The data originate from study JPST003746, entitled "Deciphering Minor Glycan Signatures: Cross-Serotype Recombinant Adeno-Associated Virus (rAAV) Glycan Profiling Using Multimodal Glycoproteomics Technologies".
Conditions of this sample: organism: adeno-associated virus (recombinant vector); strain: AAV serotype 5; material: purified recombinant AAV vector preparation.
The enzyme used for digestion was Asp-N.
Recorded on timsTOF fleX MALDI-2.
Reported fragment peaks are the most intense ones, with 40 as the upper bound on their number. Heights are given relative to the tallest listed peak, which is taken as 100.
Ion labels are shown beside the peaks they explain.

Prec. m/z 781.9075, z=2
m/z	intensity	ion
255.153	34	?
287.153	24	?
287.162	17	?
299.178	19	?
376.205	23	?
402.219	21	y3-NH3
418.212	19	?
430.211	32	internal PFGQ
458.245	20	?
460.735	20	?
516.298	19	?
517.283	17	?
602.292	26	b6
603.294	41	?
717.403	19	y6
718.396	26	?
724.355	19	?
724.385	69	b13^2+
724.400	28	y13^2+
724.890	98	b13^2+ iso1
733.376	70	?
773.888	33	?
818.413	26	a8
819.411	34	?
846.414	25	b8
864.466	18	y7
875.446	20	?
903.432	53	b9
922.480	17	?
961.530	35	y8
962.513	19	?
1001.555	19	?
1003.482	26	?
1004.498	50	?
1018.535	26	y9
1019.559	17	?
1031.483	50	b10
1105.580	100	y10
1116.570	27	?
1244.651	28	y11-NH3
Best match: DSVRSGPFGQIFRP
Confidence in the match: 50%
Could also be: DSVRSGPFGQLFRP (50%)
Observed mass: 1561.800 Da